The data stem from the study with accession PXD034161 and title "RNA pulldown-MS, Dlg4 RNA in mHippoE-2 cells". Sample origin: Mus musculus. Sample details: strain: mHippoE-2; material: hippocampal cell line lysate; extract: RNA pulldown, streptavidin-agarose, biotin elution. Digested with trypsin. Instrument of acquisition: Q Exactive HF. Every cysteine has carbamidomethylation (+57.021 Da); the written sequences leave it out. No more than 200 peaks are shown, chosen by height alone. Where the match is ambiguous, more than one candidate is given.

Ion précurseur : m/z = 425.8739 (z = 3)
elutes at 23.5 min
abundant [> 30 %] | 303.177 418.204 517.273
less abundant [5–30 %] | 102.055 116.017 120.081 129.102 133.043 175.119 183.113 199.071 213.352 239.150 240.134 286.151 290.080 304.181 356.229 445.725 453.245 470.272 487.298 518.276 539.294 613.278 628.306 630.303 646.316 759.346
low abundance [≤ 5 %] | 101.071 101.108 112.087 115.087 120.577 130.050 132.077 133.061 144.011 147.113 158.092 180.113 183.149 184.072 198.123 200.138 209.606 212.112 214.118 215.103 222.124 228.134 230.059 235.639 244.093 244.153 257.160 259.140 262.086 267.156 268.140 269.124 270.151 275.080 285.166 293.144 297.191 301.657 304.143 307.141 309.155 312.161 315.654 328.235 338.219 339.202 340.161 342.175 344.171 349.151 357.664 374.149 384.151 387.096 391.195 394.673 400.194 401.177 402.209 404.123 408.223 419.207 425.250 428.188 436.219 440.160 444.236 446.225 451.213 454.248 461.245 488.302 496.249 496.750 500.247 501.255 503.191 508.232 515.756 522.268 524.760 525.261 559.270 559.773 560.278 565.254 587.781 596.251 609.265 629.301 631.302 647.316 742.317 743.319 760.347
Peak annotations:
| m/z | ion |
|---|---|
| 175.119 | y1 +R |
| 303.177 | y2 +Q |
| 418.204 | y3 +D |
| 209.606 | y3++ |
| 517.273 | y4 +V |
| 259.140 | y4++ |
| 646.316 | y5 +E |
| 257.160 | b2 +KQ |
| 356.229 | b3 +V |
| 470.272 | b4 +N |
| 235.639 | b4++ |
| 630.303 | b5 +C |
| 315.654 | b5++ |
| 759.346 | b6 +E |
| 158.092 | y1-NH3 |
| 285.166 | y2-H2O |
| 286.151 | y2-NH3 |
| 400.194 | y3-H2O |
| 401.177 | y3-NH3 |
| 500.247 | y4-NH3 |
| 628.306 | y5-H2O |
| 394.673 | y6-H2O++ |
| 565.254 | y9-H2O++ |
| 239.150 | b2-H2O |
| 240.134 | b2-NH3 |
| 120.081 | b2-H2O++ |
| 338.219 | b3-H2O |
| 339.202 | b3-NH3 |
| 453.245 | b4-NH3 |
| 613.278 | b5-NH3 |
| 307.141 | b5-NH3++ |
| 742.317 | b6-NH3 |
| 101.108 | a1 |
| 328.235 | a3 |
| 200.138 | int(QV-CO) |
| 214.118 | int(VN) |
| 215.103 | int(VD) |
| 228.134 | int(QV) |
| 244.093 | int(DQ) |
| 262.086 | int(CE-CO) |
| 275.080 | int(NC) |
| 290.080 | int(CE) |
| 342.175 | int(QVN) |
| 374.149 | int(VNC) |
| 404.123 | int(NCE) |
| 503.191 | int(VNCE) |
| 101.071 | imm(Q) |
| 102.055 | imm(E) |
| 112.087 | imm(R-NH3) |
| 133.043 | imm(C(cam)) |
| 304.181 | y2 13C |
| 419.207 | y3 13C |
| 454.248 | b4-NH3 13C |
| 518.276 | y4 13C |
| 631.302 | b5 13C |
| 647.316 | y5 13C |
| 743.319 | b6-NH3 13C |
| 760.347 | b6 13C |
Match: KQVNCEVDQR
Reliability: 0.99
Formula: C50H86N18O19S
From protein: Acetyl-CoA carboxylase 1 (Acaca, Q5SWU9)
Protein positions: 1337-1346
Precursor neutral mass: 1274.600 Da
Residues the ladder does not order: K1-Q2